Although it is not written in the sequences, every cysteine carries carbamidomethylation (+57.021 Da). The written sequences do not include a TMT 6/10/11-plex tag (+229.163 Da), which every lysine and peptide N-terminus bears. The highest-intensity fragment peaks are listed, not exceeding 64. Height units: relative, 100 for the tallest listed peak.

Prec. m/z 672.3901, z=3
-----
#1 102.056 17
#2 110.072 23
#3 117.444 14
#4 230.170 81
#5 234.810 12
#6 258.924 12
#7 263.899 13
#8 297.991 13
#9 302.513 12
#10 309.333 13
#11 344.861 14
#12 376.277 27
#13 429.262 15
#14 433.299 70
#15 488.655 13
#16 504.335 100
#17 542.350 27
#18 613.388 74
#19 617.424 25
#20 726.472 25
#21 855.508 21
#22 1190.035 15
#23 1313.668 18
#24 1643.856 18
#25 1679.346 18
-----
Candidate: AQIALEEASQQLAGK [0.99]
Molecular formula: C82[13C]8H153N21[15N]2O28; Theoretical neutral mass: 2014.1464 Da; Mass error: +1.0 ppm; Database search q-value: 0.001; Order taken from the database: A1-Q2, E7-Q11
Fragment matches: {"376.28": "y1", "433.30": "y2", "504.34": "y3", "617.42": "y4", "429.26": "b2", "542.35": "b3", "613.39": "b4", "726.47": "b5", "855.51": "b6", "102.06": "E immonium", "230.17": "whole tag"}

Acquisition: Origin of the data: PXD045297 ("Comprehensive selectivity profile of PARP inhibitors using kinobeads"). The material is from Homo sapiens. Kinobeads competition pull-down with PARP inhibitors (olaparib, talazoparib, niraparib) in a lysate mix of human cell lines and placenta, in a 9-point dose-response with TMT quantification. The aim is to find kinase off-targets of each inhibitor. Sample details: material: lysate mix of HEK293, K-562, HepG2 cells and placenta; method: kinobeads pull-down, TMT labelled. The protease here was trypsin.